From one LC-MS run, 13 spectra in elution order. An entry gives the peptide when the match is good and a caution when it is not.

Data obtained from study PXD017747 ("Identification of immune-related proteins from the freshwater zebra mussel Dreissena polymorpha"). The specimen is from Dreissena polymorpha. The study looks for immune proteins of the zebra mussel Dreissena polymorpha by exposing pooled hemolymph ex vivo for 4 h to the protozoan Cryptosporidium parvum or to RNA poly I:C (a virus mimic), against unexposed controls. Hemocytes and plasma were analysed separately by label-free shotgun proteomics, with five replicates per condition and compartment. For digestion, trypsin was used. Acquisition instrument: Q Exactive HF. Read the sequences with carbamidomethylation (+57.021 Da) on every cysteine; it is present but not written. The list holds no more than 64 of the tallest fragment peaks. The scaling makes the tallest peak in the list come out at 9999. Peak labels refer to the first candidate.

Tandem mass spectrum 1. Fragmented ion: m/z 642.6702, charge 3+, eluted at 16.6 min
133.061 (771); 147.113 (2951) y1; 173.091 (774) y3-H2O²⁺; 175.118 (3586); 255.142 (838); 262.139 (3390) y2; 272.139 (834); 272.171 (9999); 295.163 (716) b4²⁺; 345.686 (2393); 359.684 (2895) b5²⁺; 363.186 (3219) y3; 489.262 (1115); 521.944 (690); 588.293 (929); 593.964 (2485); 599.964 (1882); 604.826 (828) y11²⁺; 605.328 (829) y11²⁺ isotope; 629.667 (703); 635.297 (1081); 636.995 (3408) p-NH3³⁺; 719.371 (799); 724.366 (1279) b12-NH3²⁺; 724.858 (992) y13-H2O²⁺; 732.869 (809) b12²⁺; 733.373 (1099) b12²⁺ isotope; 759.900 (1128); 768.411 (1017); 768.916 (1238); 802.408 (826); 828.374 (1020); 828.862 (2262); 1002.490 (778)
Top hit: RRFEEPSTRPAHVTDK
Confidence: 0.90
Runners-up: none found
Explained intensity: 39%
Protein: Piwi (DPMN_150059, A0A9D4J1P3)
Organism: Dreissena polymorpha

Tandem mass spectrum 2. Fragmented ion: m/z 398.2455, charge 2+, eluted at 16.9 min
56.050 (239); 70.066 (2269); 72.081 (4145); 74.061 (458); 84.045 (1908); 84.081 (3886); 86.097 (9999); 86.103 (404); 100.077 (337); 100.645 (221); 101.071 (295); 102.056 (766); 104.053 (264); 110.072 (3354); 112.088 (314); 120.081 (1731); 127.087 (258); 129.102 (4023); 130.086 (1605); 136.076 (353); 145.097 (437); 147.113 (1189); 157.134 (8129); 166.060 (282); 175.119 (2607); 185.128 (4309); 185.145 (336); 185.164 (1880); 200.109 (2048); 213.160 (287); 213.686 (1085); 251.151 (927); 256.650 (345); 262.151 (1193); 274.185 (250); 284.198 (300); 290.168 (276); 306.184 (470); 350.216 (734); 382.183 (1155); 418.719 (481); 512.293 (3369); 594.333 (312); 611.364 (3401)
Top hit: unidentified

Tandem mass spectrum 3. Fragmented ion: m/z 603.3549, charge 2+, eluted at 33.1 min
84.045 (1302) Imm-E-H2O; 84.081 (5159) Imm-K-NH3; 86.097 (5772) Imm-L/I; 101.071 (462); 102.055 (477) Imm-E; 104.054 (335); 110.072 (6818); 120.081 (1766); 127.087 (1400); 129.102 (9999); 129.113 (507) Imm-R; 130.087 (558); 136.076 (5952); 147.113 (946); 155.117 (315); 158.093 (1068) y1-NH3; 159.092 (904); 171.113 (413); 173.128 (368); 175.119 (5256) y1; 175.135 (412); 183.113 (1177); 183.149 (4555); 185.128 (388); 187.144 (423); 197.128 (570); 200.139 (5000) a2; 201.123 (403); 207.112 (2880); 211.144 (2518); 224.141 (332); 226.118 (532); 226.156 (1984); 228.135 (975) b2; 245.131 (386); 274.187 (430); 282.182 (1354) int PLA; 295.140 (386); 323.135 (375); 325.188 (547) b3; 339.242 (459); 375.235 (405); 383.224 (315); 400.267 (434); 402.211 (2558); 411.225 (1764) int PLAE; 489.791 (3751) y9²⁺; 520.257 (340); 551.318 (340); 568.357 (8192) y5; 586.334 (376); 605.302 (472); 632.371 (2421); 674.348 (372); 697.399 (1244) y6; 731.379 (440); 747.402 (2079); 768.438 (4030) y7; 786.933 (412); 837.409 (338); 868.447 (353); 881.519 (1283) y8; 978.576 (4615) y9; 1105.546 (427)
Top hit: NLPLAEPPAKR
Confidence: 0.90
Runners-up: none found
Explained intensity: 46%
Protein: B30.2/SPRY domain-containing protein (DPMN_094977, A0A9D4R3C2)
Organism: Dreissena polymorpha

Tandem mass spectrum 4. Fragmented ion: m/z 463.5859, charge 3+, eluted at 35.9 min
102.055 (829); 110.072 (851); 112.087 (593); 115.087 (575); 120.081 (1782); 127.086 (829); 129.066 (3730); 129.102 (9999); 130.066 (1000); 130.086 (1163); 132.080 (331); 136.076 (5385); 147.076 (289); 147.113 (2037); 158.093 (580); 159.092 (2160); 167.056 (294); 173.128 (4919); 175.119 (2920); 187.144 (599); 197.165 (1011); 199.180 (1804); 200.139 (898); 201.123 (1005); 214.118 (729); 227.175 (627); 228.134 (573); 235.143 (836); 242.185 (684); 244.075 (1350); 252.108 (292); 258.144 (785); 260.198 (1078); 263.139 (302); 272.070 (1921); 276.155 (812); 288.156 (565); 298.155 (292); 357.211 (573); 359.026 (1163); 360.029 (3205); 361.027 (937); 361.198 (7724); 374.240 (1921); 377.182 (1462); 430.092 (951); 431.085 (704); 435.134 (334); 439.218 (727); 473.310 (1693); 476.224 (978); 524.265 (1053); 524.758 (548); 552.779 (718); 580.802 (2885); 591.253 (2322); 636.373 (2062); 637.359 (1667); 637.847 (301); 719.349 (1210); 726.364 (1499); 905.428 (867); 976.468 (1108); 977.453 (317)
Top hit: unassigned

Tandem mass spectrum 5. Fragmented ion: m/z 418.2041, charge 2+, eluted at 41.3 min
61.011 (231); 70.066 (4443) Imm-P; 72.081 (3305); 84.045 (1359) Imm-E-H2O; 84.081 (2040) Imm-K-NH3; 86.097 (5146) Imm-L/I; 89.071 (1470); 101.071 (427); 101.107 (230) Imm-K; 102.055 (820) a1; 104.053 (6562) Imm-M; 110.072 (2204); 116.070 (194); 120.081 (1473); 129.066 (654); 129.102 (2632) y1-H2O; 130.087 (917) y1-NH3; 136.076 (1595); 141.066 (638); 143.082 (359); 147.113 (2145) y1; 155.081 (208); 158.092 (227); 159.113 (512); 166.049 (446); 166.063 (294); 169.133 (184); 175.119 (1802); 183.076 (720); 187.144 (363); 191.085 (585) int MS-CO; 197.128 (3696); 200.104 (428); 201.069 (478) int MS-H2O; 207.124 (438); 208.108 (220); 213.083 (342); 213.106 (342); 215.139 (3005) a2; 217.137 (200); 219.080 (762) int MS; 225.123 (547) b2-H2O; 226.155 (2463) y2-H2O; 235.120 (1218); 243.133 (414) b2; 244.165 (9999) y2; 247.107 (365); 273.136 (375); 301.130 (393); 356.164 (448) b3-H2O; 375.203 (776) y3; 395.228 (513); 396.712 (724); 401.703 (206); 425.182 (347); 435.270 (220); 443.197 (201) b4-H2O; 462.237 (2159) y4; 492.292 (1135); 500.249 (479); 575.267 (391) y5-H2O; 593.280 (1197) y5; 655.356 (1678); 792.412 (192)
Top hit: ELMSMPK
Confidence: 0.85
Runners-up: none found
Explained intensity: 62%
Protein: Large ribosomal subunit protein eL34 (DPMN_035855, A0A9D4MCL9)
Organism: Dreissena polymorpha

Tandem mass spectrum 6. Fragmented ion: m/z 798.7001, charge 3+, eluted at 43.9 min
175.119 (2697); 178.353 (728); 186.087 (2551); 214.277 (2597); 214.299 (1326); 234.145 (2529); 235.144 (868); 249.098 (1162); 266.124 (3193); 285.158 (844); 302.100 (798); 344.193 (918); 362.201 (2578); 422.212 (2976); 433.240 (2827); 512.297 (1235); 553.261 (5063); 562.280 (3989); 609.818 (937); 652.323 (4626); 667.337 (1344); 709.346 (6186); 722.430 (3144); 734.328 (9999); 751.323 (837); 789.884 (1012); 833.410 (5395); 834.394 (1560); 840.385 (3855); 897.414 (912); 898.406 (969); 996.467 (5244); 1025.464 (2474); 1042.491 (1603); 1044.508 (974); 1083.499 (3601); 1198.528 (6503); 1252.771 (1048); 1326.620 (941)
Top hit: unidentified

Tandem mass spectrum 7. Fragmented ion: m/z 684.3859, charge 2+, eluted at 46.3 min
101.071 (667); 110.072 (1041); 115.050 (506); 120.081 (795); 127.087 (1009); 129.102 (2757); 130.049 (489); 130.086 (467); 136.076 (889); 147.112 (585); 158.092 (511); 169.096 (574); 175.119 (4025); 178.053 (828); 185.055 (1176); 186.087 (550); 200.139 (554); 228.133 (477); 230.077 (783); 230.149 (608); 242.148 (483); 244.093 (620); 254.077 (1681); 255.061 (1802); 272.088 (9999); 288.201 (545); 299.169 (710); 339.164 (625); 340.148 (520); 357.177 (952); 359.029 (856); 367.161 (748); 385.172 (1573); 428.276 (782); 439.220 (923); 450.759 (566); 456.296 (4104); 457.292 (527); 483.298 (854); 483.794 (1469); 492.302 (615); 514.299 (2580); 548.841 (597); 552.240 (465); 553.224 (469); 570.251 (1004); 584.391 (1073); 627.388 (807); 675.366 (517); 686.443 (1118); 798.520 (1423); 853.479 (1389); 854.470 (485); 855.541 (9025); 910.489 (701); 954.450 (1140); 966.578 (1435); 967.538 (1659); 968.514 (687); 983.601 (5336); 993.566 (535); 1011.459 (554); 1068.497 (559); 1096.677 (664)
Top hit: not identified

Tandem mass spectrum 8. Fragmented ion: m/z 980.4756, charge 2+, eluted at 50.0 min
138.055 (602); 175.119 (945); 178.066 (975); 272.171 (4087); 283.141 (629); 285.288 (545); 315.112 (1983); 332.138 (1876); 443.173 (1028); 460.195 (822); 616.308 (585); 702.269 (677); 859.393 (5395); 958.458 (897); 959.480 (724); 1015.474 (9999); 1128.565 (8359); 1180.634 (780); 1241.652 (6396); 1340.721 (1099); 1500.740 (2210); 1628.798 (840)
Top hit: not identified

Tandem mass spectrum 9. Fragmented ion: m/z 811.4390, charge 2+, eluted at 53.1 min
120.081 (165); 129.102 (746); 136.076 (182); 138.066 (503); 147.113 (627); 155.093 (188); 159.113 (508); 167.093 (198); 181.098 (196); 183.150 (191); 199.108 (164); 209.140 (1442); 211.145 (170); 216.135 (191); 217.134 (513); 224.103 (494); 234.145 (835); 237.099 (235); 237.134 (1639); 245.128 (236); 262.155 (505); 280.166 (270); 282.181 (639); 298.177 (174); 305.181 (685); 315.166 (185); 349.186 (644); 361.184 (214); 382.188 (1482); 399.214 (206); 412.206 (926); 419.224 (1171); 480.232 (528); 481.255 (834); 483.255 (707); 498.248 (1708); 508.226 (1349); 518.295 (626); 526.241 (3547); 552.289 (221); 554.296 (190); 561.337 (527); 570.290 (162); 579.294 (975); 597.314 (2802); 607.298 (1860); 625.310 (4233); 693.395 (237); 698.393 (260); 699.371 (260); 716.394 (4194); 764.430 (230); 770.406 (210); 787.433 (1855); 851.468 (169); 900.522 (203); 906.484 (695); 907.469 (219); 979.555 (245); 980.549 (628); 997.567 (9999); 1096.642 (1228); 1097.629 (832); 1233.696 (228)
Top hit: unassigned

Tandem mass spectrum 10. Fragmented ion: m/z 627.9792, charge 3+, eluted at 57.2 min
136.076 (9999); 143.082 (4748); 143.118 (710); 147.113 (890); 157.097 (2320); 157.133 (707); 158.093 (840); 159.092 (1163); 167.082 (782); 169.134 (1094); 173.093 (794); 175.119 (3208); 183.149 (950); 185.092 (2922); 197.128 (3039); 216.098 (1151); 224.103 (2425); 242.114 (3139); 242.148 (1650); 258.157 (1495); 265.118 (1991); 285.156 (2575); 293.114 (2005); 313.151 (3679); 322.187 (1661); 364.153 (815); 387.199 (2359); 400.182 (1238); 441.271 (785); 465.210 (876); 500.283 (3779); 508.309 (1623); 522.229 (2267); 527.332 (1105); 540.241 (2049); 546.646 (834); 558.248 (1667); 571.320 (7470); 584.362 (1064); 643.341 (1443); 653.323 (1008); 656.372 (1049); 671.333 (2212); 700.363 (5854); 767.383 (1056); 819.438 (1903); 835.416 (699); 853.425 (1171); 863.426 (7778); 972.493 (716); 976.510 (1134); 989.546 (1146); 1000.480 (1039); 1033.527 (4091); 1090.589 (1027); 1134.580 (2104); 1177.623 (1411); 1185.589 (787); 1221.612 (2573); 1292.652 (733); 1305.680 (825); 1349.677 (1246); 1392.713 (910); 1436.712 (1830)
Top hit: none found

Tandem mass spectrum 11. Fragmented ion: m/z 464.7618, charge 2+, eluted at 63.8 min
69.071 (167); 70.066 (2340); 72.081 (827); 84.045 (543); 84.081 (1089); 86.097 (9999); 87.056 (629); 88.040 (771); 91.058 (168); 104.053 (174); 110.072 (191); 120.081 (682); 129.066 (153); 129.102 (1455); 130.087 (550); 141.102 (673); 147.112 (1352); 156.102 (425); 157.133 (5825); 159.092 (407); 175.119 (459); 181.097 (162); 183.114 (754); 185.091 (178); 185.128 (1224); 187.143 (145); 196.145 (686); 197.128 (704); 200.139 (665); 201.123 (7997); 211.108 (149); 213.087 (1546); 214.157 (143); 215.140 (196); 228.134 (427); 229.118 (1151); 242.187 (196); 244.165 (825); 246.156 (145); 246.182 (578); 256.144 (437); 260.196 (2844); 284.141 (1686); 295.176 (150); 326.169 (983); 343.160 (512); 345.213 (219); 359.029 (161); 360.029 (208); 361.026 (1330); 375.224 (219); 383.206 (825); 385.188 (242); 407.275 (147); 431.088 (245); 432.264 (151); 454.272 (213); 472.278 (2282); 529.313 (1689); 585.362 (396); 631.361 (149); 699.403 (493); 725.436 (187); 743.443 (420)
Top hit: not identified

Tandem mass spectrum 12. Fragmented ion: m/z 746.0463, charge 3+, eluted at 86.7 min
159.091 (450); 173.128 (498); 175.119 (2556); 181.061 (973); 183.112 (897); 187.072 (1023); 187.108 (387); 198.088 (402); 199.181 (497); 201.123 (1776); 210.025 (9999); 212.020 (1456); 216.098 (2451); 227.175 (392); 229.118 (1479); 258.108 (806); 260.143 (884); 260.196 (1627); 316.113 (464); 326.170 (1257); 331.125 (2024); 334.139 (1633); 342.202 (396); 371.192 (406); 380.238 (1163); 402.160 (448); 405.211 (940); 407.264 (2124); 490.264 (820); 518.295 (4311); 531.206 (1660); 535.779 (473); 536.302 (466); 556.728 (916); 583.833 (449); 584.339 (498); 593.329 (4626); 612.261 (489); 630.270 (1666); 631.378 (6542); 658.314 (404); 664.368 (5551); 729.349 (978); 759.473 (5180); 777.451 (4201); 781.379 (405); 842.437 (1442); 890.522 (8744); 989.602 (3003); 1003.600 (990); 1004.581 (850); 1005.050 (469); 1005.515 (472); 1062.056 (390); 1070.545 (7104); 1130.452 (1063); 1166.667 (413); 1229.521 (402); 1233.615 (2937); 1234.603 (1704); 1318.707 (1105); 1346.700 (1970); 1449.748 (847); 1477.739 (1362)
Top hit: none found
Several fragments fit a peptide of similar m/z: LDLAGRDLTDYLMKILTER, charge 3, m/z 746.07; its peaks: y1 175.119, b2 229.118, b3 342.202, y3 405.211, y4 518.295, y5 631.378, y6 759.473, y8 1003.600, b10 1070.545, y9 1166.667, b11 1233.615, b12 1346.700, b13 1477.739

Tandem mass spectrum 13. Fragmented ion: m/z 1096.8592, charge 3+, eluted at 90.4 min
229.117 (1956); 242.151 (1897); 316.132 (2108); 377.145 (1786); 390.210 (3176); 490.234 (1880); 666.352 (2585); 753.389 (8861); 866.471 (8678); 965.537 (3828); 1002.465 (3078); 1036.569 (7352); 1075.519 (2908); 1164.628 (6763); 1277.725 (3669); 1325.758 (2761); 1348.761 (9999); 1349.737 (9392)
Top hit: none found